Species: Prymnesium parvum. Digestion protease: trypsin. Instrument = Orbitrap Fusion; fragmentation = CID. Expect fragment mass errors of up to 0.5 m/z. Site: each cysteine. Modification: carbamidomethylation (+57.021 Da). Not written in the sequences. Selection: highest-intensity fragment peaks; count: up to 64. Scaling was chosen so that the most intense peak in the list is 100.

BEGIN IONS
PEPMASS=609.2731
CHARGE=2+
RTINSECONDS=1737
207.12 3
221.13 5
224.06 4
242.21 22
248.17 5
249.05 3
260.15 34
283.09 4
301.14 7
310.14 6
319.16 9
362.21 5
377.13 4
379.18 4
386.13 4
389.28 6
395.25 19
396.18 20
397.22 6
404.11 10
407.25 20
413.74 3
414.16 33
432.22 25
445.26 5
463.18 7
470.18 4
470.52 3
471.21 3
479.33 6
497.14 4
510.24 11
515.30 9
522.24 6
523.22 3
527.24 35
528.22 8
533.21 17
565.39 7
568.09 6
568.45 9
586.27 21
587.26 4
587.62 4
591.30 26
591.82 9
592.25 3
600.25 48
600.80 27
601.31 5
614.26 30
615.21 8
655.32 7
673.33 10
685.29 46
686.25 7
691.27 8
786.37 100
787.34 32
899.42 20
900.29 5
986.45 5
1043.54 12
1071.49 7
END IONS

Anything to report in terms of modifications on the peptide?
Modifications to report: none.

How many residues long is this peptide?
12 residues in total.

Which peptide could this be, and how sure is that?
SSGSITASGCYK
ID confidence: near certain

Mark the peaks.
301.14: b4-H2O, 310.14: y2, 319.16: b4, 414.16: b5-H2O, 432.22: b5, 470.18: y3, 510.24: y4-NH3, 515.30: b6-H2O, 522.24: y10²⁺, 527.24: y4, 528.22: y4 isotope, 533.21: b6, 586.27: b7-H2O, 587.26: b7-H2O isotope, 600.25: p-H2O²⁺, 614.26: y5, 615.21: y5 isotope, 673.33: b8-H2O, 685.29: y6, 686.25: y6 isotope, 691.27: b8, 786.37: y7, 787.34: y7 isotope, 899.42: y8, 900.29: y8 isotope, 986.45: y9, 1043.54: y10, 1071.49: b11

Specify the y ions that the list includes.
y2, y3, y4, y5, y6, y7, y8, y9 and y10.

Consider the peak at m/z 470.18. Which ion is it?
m/z 470.18 represents y3, namely the last 3 residues (CYK), charge 1+.

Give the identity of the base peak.
Assignment for m/z 786.37: y7, i.e. the last 7 residues (TASGCYK), charge 1+.

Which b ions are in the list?
b4, b5, b6, b8 and b11.